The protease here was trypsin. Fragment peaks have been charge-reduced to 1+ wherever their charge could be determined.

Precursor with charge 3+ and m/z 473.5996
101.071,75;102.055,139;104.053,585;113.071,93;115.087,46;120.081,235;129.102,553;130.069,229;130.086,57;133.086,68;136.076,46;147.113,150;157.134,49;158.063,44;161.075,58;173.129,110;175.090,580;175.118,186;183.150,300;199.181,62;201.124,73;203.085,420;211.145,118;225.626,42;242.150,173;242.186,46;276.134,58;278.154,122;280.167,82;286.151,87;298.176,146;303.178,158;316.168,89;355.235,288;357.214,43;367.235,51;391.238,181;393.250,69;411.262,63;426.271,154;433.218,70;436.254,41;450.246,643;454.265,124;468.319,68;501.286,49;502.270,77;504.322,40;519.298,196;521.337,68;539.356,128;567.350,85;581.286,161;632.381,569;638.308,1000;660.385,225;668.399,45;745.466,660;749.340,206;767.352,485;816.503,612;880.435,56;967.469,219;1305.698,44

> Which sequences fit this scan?
IKPISLEGMFQR
Confidence: confident
Not ruled out: nothing close

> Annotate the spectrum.
175.118 [y1], 303.178 [y2], 450.246 [y3], 225.626 [y3^2], 581.286 [y4], 638.308 [y5], 767.352 [y6], 880.435 [y7], 967.469 [y8], 1305.698 [y11], 242.186 [b2], 539.356 [b5], 286.151 [y2-NH3], 433.218 [y3-NH3], 749.340 [y6-H2O], 280.167 [internal-PIS-H2O], 298.176 [internal-PIS], 411.262 [internal-PISL], 426.271 [internal-KPIS], 101.071 [imm. Q], 102.055 [imm. E], 104.053 [imm. M], 120.081 [imm. F]

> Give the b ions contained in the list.
b2 and b5.